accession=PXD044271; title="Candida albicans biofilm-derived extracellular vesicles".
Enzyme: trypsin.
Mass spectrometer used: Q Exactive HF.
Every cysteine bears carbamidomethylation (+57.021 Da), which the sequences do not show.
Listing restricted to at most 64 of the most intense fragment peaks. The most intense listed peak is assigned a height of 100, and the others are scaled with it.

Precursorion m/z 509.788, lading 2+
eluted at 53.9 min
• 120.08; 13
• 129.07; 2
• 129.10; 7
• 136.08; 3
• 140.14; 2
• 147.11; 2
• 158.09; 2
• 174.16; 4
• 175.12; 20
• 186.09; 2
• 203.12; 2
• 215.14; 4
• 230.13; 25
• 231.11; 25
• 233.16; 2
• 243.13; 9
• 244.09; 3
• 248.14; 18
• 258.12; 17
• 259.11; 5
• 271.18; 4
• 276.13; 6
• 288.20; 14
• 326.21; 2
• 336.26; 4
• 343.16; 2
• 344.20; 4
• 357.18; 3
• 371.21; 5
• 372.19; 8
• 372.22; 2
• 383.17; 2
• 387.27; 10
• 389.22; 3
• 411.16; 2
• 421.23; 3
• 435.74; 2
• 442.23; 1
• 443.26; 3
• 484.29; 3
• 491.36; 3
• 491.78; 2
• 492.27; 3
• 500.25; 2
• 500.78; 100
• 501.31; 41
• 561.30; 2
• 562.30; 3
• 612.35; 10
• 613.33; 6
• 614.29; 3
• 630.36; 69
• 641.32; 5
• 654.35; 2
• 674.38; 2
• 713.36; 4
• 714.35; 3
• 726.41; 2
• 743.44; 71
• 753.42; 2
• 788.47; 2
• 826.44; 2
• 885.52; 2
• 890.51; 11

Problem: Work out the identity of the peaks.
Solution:
- y1 +R, 175.12
- y2 +I, 288.20
- y3 +V, 387.27
- y4 +N, 501.31
- y5 +E, 630.36
- y6 +L, 743.44
- y6^2, 372.22
- y7 +F, 890.51
- b2 +QF, 276.13
- b3 +L, 389.22
- y1-NH3, 158.09
- y2-NH3, 271.18
- y4-NH3, 484.29
- y5-H2O, 612.35
- y5-NH3, 613.33
- y6-NH3, 726.41
- b2-H2O, 258.12
- b2-NH3, 259.11
- b3-H2O, 371.21
- b3-NH3, 372.19
- b4-H2O, 500.25
- b5-H2O, 614.29
- b6-H2O, 713.36
- b6-NH3, 714.35
- b7-H2O, 826.44
- a2, 248.14
- p-H2O^2, 500.78
- int(LE-CO), 215.14
- int(LE), 243.13
- int(EN), 244.09
- int(ENV), 343.16
- int(LEN), 357.18
- immonium F, 120.08

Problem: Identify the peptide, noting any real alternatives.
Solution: QFLENVIR (99%)

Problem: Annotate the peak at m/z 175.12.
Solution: The peak at m/z 175.12 is y1: the last residue (R), charge 1+.

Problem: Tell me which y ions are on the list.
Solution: y1, y2, y3, y4, y5, y6 and y7.

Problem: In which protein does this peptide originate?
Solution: Histone H4 (HHF1, Q59VN4), residues 63 to 70.

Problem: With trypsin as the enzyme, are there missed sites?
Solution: No missed sites.